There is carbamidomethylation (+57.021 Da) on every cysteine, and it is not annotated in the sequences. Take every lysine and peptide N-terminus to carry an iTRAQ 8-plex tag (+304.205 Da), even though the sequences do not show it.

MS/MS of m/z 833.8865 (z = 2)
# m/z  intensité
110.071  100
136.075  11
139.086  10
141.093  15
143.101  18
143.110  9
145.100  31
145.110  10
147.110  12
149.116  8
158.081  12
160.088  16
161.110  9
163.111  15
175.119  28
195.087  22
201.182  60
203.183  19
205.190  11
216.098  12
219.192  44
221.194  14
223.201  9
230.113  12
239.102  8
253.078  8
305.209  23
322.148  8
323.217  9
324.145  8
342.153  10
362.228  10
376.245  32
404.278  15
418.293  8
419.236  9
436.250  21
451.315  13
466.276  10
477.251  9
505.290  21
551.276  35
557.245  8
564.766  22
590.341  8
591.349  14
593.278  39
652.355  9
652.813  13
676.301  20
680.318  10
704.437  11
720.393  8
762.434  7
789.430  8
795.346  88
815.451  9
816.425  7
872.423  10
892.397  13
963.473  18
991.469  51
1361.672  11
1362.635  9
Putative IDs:
  MDEDPVHGFSQT (prob. 99%)
PTMs: only the fixed ones
Monoisotopic mass: 1665.7611 Da
Precursor error: -1.6 ppm
Share of listed intensity explained: 41%
Bonds covered: 8 of 11
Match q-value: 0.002
From protein: NTF2-related export protein (C7M84_005302, A0A423TI37)
Position in protein: 95-106
Species: Penaeus vannamei
Observed mass: 1665.758 Da
Termini: one end was not made by the enzyme
Stretches of unproven order: F9-T12
Annotation: imm H (110.07) | y2-H2O (230.11) | intact tag (305.21) | int(HGF) (342.15) | b1 (436.25) | b2 (551.28) | b7++ (564.77) | b8++ (593.28) | y6 (676.30) | b3 (680.32) | b4 (795.35) | y8 (872.42) | b5 (892.40) | a6 (963.47) | b6 (991.47)

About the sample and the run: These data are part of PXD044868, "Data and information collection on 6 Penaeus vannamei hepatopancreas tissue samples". organism=Penaeus vannamei. Recorded for this sample: material: hepatopancreas; treatment: white spot syndrome virus infection; time: 12 h post infection. Cleavage enzyme: trypsin. Acquired on Q Exactive HF.